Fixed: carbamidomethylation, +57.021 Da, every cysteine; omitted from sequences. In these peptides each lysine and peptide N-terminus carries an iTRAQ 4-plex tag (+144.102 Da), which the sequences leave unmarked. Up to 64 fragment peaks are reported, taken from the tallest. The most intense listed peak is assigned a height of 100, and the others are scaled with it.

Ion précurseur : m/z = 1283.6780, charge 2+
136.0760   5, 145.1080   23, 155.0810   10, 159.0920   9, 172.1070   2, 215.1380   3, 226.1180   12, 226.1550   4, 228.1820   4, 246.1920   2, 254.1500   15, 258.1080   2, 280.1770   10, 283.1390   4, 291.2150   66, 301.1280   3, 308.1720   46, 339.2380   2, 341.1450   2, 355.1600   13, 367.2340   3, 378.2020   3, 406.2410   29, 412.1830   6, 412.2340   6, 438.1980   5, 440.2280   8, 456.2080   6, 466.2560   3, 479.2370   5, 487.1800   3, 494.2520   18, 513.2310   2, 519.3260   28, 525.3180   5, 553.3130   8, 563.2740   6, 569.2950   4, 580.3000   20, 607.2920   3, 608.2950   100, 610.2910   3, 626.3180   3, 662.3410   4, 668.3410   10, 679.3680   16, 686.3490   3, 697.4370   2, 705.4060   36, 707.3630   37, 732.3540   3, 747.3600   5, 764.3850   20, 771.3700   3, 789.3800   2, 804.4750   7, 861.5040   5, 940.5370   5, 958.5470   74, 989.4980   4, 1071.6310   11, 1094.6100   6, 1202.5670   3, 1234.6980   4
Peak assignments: y1 291.2150, y2 406.2410, y3 519.3260, y4 705.4060, y5 804.4750, y7 958.5470, y8 1071.6310, y9 1234.6980, b1 308.1720, b2 494.2520, b3 608.2950, b4 707.3630, b5 764.3850, b7 989.4980, y7-18 940.5370, b5-17 747.3600, b9-17 1202.5670, a1 280.1770, a2 466.2560, a3 580.3000, a4 679.3680, GP internal 155.0810, TL internal 215.1380, PQ internal 226.1180, VGP internal 254.1500, QE internal 258.1080, GPQ internal 283.1390, WN internal 301.1280, PQE internal 355.1600, LPGV internal 367.2340, TLY internal 378.2020, GPQE internal 412.1830, PGVW internal 440.2280, PQET internal 456.2080, PGVWL internal 553.3130, PQETL internal 569.2950, PGVWLD internal 668.3410, PQETLY internal 732.3540, imm Y 136.0760, imm W 159.0920, tag ion 145.1080
Potential peptides:
* YWNVGPQETLYLPGVWLDK, probability 99%
PTMs: only the fixed ones
Chemical formula: C118[13C]6H180N26[15N]2O31
Error: -3.8 ppm
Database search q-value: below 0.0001
Protein match: Beta-galactosidase-1-like protein 2 (Glb1l2, Q3UPY5)
Measured neutral mass: 2565.341 Da
Order not fixed by the main ion series: P6-Q7, E8-L10, P13-G14

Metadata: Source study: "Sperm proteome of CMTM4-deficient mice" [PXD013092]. Species: Mus musculus. Sample details: material: sperm; itraq mix: Cmtm4 knockout and wild type. The protease here was trypsin. Data were collected on Q Exactive.